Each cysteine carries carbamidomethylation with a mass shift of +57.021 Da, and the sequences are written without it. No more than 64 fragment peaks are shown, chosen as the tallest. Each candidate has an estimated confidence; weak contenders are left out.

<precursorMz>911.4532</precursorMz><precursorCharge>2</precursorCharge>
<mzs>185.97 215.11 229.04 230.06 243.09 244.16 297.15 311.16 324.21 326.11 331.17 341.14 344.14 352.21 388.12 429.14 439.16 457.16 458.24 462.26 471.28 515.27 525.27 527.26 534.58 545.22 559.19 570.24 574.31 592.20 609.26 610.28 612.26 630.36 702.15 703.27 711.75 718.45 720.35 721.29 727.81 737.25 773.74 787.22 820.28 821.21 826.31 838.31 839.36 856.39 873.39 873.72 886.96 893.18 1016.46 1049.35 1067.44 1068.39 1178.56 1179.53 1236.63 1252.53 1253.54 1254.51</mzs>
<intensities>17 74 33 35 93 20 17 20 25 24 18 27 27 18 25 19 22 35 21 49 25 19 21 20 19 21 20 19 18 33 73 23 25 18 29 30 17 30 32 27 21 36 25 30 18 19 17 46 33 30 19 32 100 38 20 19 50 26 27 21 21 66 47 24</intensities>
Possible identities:
1. LEVDLGQTQTQFNNSK [very high]
Elemental formula: C77H124N22O29; Explained intensity: 41%; Backbone bonds with an ion: 9 of 15; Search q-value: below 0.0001; Protein match: Glycosyl transferase, group 1 (Tery_1360, Q116A2); Protein positions: 394-409; Observed mass: 1820.892 Da
Marked peaks: 462.26 (y4) | 609.26 (y5) | 737.25 (y6) | 838.31 (y7) | 1067.44 (y9) | 1252.53 (y11) | 243.09 (b2) | 457.16 (b4) | 570.24 (b5) | 856.39 (b8) | 331.17 (y3-NH3) | 592.20 (y5-NH3) | 324.21 (b3-H2O) | 439.16 (b4-H2O) | 215.11 (a2) | 429.14 (a4) | 610.28 (y5+i) | 1068.39 (y9+i) | 1253.54 (y11+i)

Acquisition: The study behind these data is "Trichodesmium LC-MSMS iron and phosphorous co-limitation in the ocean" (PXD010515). Source organism: Trichodesmium erythraeum IMS101. Recorded for this sample: strain: IMS101. The peptides come from proteins digested with trypsin. Analysis was carried out on Orbitrap Fusion. MS2 resolution: low (0.5 m/z tolerance).